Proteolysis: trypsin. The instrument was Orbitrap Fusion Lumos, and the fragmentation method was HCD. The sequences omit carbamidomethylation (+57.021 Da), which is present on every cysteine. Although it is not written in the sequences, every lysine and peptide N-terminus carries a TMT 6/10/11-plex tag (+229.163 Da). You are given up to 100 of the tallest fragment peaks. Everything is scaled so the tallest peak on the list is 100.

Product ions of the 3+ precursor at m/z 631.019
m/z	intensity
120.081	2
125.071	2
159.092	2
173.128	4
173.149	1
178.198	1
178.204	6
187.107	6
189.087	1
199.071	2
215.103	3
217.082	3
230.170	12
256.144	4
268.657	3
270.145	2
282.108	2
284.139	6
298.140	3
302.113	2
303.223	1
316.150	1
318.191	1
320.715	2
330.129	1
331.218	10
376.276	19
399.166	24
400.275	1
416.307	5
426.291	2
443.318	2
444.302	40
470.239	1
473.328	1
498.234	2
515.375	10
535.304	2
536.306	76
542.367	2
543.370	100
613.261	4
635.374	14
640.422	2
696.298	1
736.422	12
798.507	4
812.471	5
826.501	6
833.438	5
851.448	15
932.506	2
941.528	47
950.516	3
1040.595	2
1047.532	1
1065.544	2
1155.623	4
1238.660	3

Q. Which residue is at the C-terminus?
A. Lysine (K)

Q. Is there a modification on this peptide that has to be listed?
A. No, there is none to report.

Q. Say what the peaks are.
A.
376.276 y1 +K
536.306 y2 +C
268.657 y2^2
635.374 y3 +V
318.191 y3^2
736.422 y4 +T
851.448 y5 +D
950.516 y6 +V
1065.544 y7 +D
331.218 b1 +T
444.302 b2 +I
543.370 b3 +V
640.422 b4 +P
826.501 b5 +W
941.528 b6 +D
1040.595 b7 +V
1155.623 b8 +D
833.438 y5-H2O
932.506 y6-H2O
1047.532 y7-H2O
426.291 b2-H2O
1238.660 b9-H2O
303.223 a1
416.307 a2
515.375 a3
798.507 a5
187.107 internal-DV-CO
189.087 internal-DT-CO
199.071 internal-DT-H2O
215.103 internal-DV
217.082 internal-DT
256.144 internal-PW-CO
284.139 internal-PW
298.140 internal-VDT-H2O
302.113 internal-WD
316.150 internal-VDT
330.129 internal-DVD
399.166 internal-PWD
498.234 internal-VPWD
613.261 internal-PWDVD
159.092 immonium W
230.170 whole tag

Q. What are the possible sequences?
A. TIVPWDVDTVCK 99%